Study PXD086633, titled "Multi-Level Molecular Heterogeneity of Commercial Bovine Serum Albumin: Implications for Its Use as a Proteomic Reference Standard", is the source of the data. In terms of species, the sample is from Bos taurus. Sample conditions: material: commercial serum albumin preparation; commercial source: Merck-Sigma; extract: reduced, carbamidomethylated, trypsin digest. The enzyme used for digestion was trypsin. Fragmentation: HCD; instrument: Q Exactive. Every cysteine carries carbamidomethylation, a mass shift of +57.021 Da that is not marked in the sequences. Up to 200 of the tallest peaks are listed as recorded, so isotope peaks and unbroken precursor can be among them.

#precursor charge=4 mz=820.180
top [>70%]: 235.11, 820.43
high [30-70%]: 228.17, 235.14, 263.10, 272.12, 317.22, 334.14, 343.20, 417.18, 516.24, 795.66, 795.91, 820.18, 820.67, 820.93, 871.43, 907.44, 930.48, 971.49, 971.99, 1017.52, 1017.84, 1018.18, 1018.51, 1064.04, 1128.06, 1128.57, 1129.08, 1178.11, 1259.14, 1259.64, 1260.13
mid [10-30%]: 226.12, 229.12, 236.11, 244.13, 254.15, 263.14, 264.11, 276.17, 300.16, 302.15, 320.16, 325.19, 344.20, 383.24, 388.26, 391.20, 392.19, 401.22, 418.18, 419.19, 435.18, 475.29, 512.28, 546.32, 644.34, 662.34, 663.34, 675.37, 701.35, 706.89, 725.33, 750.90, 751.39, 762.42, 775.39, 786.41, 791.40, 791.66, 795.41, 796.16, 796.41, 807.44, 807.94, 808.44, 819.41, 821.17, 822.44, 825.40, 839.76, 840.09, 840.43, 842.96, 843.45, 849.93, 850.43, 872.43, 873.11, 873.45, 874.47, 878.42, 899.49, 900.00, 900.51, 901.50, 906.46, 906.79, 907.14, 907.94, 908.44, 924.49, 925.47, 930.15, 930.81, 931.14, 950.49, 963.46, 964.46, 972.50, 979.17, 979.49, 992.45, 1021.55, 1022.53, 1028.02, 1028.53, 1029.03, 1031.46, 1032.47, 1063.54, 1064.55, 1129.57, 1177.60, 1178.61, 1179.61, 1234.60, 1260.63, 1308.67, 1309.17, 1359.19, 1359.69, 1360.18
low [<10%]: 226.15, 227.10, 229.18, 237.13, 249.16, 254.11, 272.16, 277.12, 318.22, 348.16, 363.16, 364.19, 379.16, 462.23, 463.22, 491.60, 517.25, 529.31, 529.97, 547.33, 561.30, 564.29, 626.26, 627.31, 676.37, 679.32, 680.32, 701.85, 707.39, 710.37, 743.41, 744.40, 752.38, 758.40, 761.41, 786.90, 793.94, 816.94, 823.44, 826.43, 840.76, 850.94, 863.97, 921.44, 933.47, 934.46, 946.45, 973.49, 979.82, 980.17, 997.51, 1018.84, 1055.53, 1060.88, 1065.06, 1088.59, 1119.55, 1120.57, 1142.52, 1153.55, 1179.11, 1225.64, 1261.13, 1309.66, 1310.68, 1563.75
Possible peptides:
#1 VKDFATVYVEAIKDSGRDYVAQFEASALGK	99%
Modifications: none | Chemical formula: C148H229N37O47 | Matched intensity: 52% | Protein: Apolipoprotein A-I (APOA1, P15497) | Position in protein: 34-63 | Protein's organism: Bos taurus
Fragment ions:
ion	m/z
b2	228.17
b2 isotope	229.18
internal-VEA	300.16
internal-FAT-18	302.15
y3	317.22
y3 isotope	318.22
internal-FAT	320.16
b3-18	325.19
internal-DFA	334.14
b3	343.20
b3 isotope	344.20
internal-FEA	348.16
internal-TVY	364.19
y4	388.26
internal-KDF	391.20
internal-YVE	392.19
internal-KDFA	462.23
internal-YVEA	463.22
y5	475.29
b9^2+	512.28
y6-17	529.31
y6	546.32
y6 isotope	547.33
b5	561.30
b6-18	644.34
b6	662.34
y7	675.37
y7 isotope	676.37
b7-18	743.41
b7-17	744.40
y21^3+	752.38
precursor^4+	820.18
precursor^4+ isotope	820.43
precursor^4+ 2nd isotope	820.67
precursor^4+ 3rd isotope	820.93
y8	822.44
y8 isotope	823.44
y23^3+	839.76
y23^3+ isotope	840.09
y23^3+ 2nd isotope	840.43
y23^3+ 3rd isotope	840.76
y16^2+	849.93
y16^2+ isotope	850.43
y16^2+ 2nd isotope	850.94
y25^3+	906.46
y25^3+ isotope	906.79
y25^3+ 2nd isotope	907.14
y17^2+	907.44
y17^2+ isotope	907.94
y17^2+ 2nd isotope	908.44
b8	924.49
y26^3+	930.15
y26^3+ isotope	930.48
y26^3+ 2nd isotope	930.81
y26^3+ 3rd isotope	931.14
y9-17	933.47
y9	950.49
y18^2+	971.49
y18^2+ isotope	971.99
y18^2+ 2nd isotope	972.50
y27^3+	979.17
y28^3+	1017.52
y19^2+	1028.02
y19^2+ isotope	1028.53
y19^2+ 2nd isotope	1029.03
y20^2+	1063.54
y20^2+ isotope	1064.04
y20^2+ 2nd isotope	1064.55
y20^2+ 3rd isotope	1065.06
y21-17^2+	1119.55
b20-17^2+	1120.57
y21^2+	1128.06
y21^2+ isotope	1128.57
y21^2+ 2nd isotope	1129.08
y21^2+ 3rd isotope	1129.57
y22^2+	1177.60
y22^2+ isotope	1178.11
y22^2+ 2nd isotope	1178.61
y22^2+ 3rd isotope	1179.11
y23^2+	1259.14
y23^2+ isotope	1259.64
y23^2+ 2nd isotope	1260.13
y23^2+ 3rd isotope	1260.63
y24^2+	1308.67
y24^2+ isotope	1309.17
y24^2+ 2nd isotope	1309.66
y25^2+	1359.19
y25^2+ isotope	1359.69
y25^2+ 2nd isotope	1360.18